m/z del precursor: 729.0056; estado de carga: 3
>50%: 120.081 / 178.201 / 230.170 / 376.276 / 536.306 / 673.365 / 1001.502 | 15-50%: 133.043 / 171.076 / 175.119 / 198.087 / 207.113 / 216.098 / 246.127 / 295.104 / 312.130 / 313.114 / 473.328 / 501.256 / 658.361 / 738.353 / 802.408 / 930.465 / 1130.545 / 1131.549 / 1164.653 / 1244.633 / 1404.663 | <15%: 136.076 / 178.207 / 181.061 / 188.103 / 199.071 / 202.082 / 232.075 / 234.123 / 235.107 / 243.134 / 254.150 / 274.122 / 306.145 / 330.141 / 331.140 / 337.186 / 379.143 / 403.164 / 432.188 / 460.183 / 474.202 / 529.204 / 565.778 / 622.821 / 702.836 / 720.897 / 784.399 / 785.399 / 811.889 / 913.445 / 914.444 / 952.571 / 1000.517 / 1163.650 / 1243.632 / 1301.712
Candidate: QSNFSFAC[+57.0215]LEAQEHC[+57.0215]K[+229.1629], probability 0.99
Molecular formula: C90[13C]4H142N25[15N]O30S2
Calculated monoisotopic mass: 2183.9931 Da
Matched intensity: 71%
Backbone bonds with an ion: 10 of 15
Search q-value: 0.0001
Taxon: Mus musculus
Neutral mass: 2183.995 Da
Residues the ladder does not order: Q1-S2, F4-C8
Peak labels:
y2 536.306
y3 673.365
y1 376.276
imm. F 120.081
y6 1001.502
cleaved tag 230.170
y4 802.408
b3-NH3 313.114
y7 13C 1131.549
y5 930.465
y7 1130.545
C[+57.0215]L-CO internal 246.127
imm. C(cam) 133.043
b2-H2O 198.087
FS-CO internal 207.113
y6 2+ 501.256
y8 13C 1244.633
b2 216.098
b3-H2O 312.130
FS internal 235.107
C[+57.0215]L internal 274.122
y3 2+ 337.186
FAC[+57.0215] internal 379.143
AC[+57.0215] internal 232.075
y5-NH3 13C 914.444
b2-NH3 199.071
SFA internal 306.145
y8 1243.632
C[+57.0215]LE internal 403.164
y5-NH3 913.445
SN internal 202.082
a2 188.103
b3 330.141
b4-NH3 460.183
LE internal 243.134
y4-H2O 784.399
AC[+57.0215]LE internal 474.202
y7 2+ 565.778

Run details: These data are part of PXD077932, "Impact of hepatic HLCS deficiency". The sample was taken from Mus musculus. enzyme=trypsin. MS2 spectra: HCD, acquired on Orbitrap Fusion Lumos.